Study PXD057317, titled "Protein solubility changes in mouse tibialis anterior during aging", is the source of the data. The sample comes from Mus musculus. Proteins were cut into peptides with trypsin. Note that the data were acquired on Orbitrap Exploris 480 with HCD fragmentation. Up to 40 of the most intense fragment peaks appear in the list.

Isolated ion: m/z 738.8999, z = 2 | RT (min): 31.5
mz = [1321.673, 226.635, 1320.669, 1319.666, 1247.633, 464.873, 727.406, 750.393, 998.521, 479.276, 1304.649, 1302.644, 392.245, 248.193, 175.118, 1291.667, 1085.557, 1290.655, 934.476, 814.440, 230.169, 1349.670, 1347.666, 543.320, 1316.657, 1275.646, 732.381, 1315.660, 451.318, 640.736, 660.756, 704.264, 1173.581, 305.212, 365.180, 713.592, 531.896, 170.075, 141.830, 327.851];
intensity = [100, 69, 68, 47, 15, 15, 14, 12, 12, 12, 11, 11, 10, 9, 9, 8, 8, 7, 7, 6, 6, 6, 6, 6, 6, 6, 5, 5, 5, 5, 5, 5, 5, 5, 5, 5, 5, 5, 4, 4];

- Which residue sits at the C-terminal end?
  Arginine, R.

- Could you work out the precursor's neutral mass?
  Evaluating 2 × (m/z − 1.00728) gives 1475.785 Da.

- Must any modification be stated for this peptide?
  Yes. What should be reported: a TMTpro tag on the N-terminus.

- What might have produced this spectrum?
  (+304.21)-SSPSSPSPTLGR - 99%

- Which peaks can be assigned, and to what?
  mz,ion
175.118,y1+
305.212,cleaved tag
392.245,b1+
479.276,b2+
543.320,y5+
727.406,y7+
732.381,b5-H2O+
750.393,b5+
814.440,y8+
934.476,b7+
998.521,y10+
1085.557,y11+

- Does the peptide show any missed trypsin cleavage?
  There are none.

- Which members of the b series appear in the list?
  b1, b2, b5 and b7.

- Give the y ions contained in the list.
  y1, y5, y7, y8, y10 and y11.

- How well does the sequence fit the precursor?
  The theoretical value, m/z 738.9025, yields a relative error of -3.5 ppm.